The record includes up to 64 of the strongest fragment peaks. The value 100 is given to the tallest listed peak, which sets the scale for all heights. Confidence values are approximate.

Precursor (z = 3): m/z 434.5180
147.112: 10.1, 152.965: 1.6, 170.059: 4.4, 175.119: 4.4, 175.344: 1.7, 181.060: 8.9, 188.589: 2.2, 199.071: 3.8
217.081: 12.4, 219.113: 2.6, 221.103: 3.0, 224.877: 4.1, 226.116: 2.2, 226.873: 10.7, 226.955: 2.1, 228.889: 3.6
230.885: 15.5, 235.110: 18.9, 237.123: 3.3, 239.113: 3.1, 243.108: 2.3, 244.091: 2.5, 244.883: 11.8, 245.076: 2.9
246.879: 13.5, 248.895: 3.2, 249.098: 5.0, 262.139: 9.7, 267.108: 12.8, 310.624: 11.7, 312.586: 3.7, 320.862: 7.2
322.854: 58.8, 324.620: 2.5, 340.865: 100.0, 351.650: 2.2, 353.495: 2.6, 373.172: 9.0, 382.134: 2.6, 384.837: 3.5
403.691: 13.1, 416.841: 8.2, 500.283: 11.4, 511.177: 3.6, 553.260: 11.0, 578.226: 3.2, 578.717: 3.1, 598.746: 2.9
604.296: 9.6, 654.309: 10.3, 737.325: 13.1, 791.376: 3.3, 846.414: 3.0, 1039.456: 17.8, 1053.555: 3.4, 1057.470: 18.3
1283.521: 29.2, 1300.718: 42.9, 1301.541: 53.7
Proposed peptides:
1) EDHENSQNNSK | tentative, 55%
Annotation: 147.112 = y1; 791.376 = y7; 1057.470 = y9; 245.076 = b2; 382.134 = b3; 511.177 = b4; 578.226 = b10²⁺; 1039.456 = y9-H2O; 217.081 = a2; 1301.541 = p

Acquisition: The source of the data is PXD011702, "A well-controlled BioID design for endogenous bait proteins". Sample origin: Homo sapiens. Experimental condition: strain: HCT116; material: cells; treatment: doxorubicin and biotin; dose: doxorubicin 1 µM; biotin 50 µM; time: 24 h; medium: McCoy's 5A with dialyzed FBS; extract: streptavidin enrichment of biotinylated proteins. For digestion, trypsin was used. Mass spectrometer: Q Exactive. Fragments with a clear isotope pattern were recalculated as singly charged ions.